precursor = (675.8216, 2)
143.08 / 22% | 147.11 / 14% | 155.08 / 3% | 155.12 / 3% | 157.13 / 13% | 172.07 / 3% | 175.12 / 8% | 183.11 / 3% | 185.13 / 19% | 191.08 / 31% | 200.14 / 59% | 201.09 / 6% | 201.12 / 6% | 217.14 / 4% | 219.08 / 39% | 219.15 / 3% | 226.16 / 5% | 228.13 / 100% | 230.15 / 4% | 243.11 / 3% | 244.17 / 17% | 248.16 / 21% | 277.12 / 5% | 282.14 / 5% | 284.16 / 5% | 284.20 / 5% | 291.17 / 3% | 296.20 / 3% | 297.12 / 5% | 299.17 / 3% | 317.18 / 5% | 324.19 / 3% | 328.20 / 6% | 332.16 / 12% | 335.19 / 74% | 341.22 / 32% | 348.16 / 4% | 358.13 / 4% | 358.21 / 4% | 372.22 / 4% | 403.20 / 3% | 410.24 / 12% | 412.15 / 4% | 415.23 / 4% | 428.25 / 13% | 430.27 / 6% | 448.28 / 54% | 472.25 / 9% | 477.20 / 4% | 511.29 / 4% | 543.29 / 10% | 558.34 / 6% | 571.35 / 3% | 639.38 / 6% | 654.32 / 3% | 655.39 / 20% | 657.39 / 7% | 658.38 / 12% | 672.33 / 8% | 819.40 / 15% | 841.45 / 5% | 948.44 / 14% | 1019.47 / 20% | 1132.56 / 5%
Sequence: SMIAEFEAGGNPK, probability 0.99
Modifications: none; Monoisotopic mass: 1349.6286 Da; Intensity explained: 27%; Bonds covered: 11 of 12; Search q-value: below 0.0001; Residues the ladder does not order: S1-M2
Identified fragments:
143.08 / 22% = none | 147.11 / 14% = y1 | 155.08 / 3% = none | 155.12 / 3% = none | 157.13 / 13% = none | 172.07 / 3% = none | 175.12 / 8% = none | 183.11 / 3% = none | 185.13 / 19% = none | 191.08 / 31% = a2 | 200.14 / 59% = none | 201.09 / 6% = none | 201.12 / 6% = none | 217.14 / 4% = none | 219.08 / 39% = b2 | 219.15 / 3% = none | 226.16 / 5% = y2-H2O | 228.13 / 100% = none | 230.15 / 4% = none | 243.11 / 3% = none | 244.17 / 17% = y2 | 248.16 / 21% = none | 277.12 / 5% = none | 282.14 / 5% = none | 284.16 / 5% = none | 284.20 / 5% = none | 291.17 / 3% = none | 296.20 / 3% = none | 297.12 / 5% = none | 299.17 / 3% = none | 317.18 / 5% = none | 324.19 / 3% = none | 328.20 / 6% = none | 332.16 / 12% = b3 | 335.19 / 74% = none | 341.22 / 32% = none | 348.16 / 4% = AEF internal | 358.13 / 4% = none | 358.21 / 4% = y3 | 372.22 / 4% = none | 403.20 / 3% = b4 | 410.24 / 12% = none | 412.15 / 4% = none | 415.23 / 4% = y4 | 428.25 / 13% = none | 430.27 / 6% = none | 448.28 / 54% = none | 472.25 / 9% = y5 | 477.20 / 4% = AEFE internal | 511.29 / 4% = none | 543.29 / 10% = y6 | 558.34 / 6% = none | 571.35 / 3% = none | 639.38 / 6% = none | 654.32 / 3% = y7-H2O | 655.39 / 20% = none | 657.39 / 7% = none | 658.38 / 12% = none | 672.33 / 8% = y7 | 819.40 / 15% = y8 | 841.45 / 5% = none | 948.44 / 14% = y9 | 1019.47 / 20% = y10 | 1132.56 / 5% = y11

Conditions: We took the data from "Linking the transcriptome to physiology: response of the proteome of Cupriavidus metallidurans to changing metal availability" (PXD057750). The biological material was derived from Cupriavidus metallidurans CH34. The sample: medium: Tris-buffered mineral salt medium with sodium gluconate. The peptides result from digestion with trypsin. Instrument used: Orbitrap Exploris 480. Fragmentation used: HCD.